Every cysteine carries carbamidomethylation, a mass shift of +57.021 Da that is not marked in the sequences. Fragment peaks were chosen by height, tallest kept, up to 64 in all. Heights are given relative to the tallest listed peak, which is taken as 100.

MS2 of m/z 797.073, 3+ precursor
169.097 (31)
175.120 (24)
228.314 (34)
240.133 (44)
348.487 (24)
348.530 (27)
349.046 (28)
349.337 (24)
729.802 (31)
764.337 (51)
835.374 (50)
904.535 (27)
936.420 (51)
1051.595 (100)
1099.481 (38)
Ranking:
  KGPVVLYFFPAAYTAGCTAEAR | 90%
Calculated mass: 2388.1936 Da; Explained intensity: 71%; Backbone bonds with an ion: 7 of 21; Protein: thioredoxin-dependent peroxiredoxin (CCNA_01745, A0A0H3C7B2); Protein's organism: Caulobacter vibrioides
Peaks accounted for:
- b9, 1051.595
- y7, 764.337
- y9, 936.420
- y8, 835.374
- PAA internal, 240.133
- y10, 1099.481
- b2-NH3, 169.097
- b8, 904.535
- y1, 175.120

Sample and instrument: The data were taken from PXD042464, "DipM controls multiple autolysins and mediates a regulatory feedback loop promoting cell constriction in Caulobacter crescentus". The sample derives from Caulobacter vibrioides. Sample conditions: strain: NA1000 derivative; material: cells; extract: anti-FLAG co-immunoprecipitation after formaldehyde crosslinking. Proteins were cut into peptides with trypsin. The instrument in this experiment was Q Exactive Plus; ions were fragmented by HCD.